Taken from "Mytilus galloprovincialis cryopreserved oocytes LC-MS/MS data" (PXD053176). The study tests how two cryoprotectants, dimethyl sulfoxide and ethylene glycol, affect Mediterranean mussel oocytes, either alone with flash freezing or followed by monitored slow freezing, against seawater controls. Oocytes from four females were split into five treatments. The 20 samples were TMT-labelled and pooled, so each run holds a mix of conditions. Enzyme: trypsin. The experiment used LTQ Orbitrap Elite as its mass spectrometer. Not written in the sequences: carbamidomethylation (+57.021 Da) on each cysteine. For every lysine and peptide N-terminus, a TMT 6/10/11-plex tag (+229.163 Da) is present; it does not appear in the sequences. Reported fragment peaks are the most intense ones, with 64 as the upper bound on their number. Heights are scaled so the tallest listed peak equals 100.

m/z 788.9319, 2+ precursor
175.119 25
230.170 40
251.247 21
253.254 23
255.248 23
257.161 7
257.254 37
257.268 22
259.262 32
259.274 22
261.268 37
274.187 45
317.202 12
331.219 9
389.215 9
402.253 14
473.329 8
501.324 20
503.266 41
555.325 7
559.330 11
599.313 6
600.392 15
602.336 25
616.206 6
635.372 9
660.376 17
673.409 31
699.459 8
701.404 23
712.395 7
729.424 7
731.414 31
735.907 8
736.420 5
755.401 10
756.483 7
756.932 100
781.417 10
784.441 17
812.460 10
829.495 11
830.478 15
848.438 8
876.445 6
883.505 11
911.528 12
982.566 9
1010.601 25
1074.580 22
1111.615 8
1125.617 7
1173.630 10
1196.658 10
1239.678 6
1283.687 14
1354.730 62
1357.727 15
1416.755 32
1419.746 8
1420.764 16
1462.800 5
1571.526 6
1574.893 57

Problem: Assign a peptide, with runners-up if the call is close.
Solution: SADVVM[Oxidation]VVEQVR
P(correct): 99%
Not ruled out: n/a

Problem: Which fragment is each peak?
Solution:
756.932 precursor-CH4SO²⁺
274.187 y2
503.266 b3
230.170 tag ion
673.409 a5
1010.601 y9-CH4SO
175.119 y1
602.336 b4
701.404 b5
784.441 b6-CH4SO
911.528 y8-CH4SO
317.202 b1
883.505 b7-CH4SO
1196.658 y11-CH4SO
812.460 y7-CH4SO
1111.615 b9-CH4SO
848.438 b6
712.395 y6-NH3
729.424 y6
257.161 y2-NH3
1239.678 b10-CH4SO
Probable second peptide in the scan: TAVVVGTITDDVR [z=2] - y3 389.215, b2 402.253, b3 501.324, b4 600.392, b5 699.459, b6 756.483, y8 876.445, y10 1074.580